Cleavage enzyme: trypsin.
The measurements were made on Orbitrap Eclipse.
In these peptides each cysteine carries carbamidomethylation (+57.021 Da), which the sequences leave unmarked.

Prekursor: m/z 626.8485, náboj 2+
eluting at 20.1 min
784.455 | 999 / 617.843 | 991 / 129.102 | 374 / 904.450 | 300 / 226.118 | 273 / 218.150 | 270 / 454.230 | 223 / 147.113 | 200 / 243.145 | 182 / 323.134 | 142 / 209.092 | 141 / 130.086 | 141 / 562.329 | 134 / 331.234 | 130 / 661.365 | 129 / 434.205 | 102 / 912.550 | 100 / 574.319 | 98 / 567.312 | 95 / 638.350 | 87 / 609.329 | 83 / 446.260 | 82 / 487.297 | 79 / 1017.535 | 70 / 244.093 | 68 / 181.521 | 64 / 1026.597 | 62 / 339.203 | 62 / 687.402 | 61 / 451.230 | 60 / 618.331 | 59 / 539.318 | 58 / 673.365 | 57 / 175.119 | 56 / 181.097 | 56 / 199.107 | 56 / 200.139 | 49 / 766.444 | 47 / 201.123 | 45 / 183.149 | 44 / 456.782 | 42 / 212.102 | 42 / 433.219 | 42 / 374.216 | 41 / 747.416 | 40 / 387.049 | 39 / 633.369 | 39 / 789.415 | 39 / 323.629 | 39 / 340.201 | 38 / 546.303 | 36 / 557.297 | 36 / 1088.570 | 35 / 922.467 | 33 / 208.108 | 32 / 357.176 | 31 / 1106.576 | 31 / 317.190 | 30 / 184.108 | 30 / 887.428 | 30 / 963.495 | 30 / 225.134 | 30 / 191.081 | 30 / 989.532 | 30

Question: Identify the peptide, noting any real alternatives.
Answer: EPNKPIQDIAK - confident, 99%

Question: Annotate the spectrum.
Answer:
147.113,y1
218.150,y2
331.234,y3
446.260,y4
574.319,y5
687.402,y6
784.455,y7
912.550,y8
456.782,y8²⁺
1026.597,y9
562.329,y10²⁺
922.467,b8
1106.576,b10
129.102,y1-H2O
130.086,y1-NH3
200.139,y2-H2O
201.123,y2-NH3
557.297,y5-NH3
766.444,y7-H2O
209.092,b2-H2O
323.134,b3-H2O
451.230,b4-H2O
661.365,b6-H2O
904.450,b8-H2O
1017.535,b9-H2O
1088.570,b10-H2O
199.107,a2
617.843,precursor-H2O²⁺
618.331,precursor-NH3²⁺
184.108,internal-PN-CO
212.102,internal-PN
243.145,internal-NK
244.093,internal-QD
339.203,internal-PIQ
357.176,internal-IQD
454.230,internal-PIQD
567.312,internal-PIQDI
638.350,internal-PIQDIA

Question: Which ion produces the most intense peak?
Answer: What appears at m/z 784.455 is y7, namely the last 7 residues (PIQDIAK), charge 1+.

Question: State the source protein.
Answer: S1 motif domain-containing protein (KIW84_052914, A0A9D4WRB1, Pisum sativum), residues 148 to 158.

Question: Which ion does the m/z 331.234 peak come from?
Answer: The ion at m/z 331.234 is y3, corresponding to the last 3 residues (IAK), charge 1+.

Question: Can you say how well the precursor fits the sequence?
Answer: The error is +0.1 ppm relative to the theoretical m/z of 626.8484.